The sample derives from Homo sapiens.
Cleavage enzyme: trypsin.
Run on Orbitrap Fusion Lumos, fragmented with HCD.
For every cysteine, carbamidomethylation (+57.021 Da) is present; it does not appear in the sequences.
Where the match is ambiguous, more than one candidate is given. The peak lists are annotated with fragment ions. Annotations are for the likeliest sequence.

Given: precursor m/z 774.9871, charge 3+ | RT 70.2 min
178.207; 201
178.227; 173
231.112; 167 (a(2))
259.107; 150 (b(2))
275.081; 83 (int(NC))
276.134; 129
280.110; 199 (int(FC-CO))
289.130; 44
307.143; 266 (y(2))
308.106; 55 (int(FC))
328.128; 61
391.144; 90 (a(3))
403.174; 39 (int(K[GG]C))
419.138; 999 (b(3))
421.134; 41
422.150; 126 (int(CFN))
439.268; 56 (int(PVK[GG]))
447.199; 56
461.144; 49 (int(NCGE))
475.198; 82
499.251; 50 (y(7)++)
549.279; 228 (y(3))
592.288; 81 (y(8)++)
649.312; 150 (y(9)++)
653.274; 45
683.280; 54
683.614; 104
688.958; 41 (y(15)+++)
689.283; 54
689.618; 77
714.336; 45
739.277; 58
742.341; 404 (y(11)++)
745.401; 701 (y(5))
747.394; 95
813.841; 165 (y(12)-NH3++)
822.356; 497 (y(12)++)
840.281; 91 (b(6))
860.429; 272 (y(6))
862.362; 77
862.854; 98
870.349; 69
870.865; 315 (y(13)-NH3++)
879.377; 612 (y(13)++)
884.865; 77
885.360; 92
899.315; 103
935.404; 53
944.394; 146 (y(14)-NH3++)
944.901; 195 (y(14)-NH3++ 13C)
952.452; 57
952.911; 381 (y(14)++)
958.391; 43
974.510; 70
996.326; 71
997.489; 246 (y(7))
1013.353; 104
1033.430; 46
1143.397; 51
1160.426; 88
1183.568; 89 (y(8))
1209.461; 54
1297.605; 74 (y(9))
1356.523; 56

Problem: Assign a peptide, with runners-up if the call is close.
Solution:
* [Gln->pyro-Glu]-QFCFNCGENWHDPVK[GG]CK, probability 95%
* [Gln->pyro-Glu]-QFCFNCGENWHDPVKCK[GG], probability 5%
Localization is not certain.